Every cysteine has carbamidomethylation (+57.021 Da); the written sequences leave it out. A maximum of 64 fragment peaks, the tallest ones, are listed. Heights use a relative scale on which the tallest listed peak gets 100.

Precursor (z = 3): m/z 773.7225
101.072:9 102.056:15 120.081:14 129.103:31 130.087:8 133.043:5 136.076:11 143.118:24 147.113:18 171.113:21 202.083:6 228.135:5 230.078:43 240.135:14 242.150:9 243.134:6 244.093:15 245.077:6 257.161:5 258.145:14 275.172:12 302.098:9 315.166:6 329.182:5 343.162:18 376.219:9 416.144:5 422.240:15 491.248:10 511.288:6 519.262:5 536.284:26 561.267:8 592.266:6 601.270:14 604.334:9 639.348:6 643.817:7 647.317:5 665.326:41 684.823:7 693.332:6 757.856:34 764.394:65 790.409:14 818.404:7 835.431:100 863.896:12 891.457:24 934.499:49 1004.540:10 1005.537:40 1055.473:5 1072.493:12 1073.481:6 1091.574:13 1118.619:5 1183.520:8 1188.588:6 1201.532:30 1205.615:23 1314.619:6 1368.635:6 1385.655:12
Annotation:
y1 +K: 147.113
y2 +Q: 275.172
y3 +F: 422.240
y4 +N: 536.284
y5 +E: 665.326
y6 +V: 764.394
y7 +A: 835.431
y8 +V: 934.499
y9 +A: 1005.537
y10 +L: 1118.619
b2 +EK: 258.145
b3 +A: 329.182
b10: 1072.493
b11 +E: 1201.532
b11^2: 601.270
b12 +L: 1314.619
b13 +A: 1385.655
b13^2: 693.332
y1-H2O: 129.103
y1-NH3: 130.087
y2-H2O: 257.161
y4-NH3: 519.262
y5-H2O: 647.317
y7-NH3: 818.404
b2-H2O: 240.135
b5-H2O: 511.288
b6-H2O: 639.348
b10-NH3: 1055.473
b11-H2O: 1183.520
b11-H2O^2: 592.266
b13-NH3: 1368.635
b13-NH3^2: 684.823
a1: 102.056
int(AV-CO): 143.118
int(AV): 171.113
int(LQ): 242.150
int(EL): 243.134
int(NE): 244.093
int(DE): 245.077
int(EGD): 302.098
int(NEGD): 416.144
imm Q: 101.072
imm F: 120.081
Suggested sequence: EKASLQNEGDELAVAVENFQK
Match confidence: 99%
Mods: none; Precursor error: +2.9 ppm; Intensity explained: 72%; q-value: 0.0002; Source protein: Myosin heavy chain, striated muscle-like isoform X1 (LOC116299520, A0A6P8IE54); Position in protein: 1210-1230
Further peaks fit a co-eluting peptide: DNINSLTWIDGATK/2 at m/z 774.39, with b2 230.078, b3 343.162, y4 376.219, y5 491.248, y6 604.334, y7 790.409, y8 891.457, y9 1004.540, y10 1091.574, y11 1205.615

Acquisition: Species sampled: Actinia fragacea. Sample conditions: extract: SDT buffer protein extract, trypsin digest. Digestion was done with trypsin. Acquired on Q Exactive HF with HCD.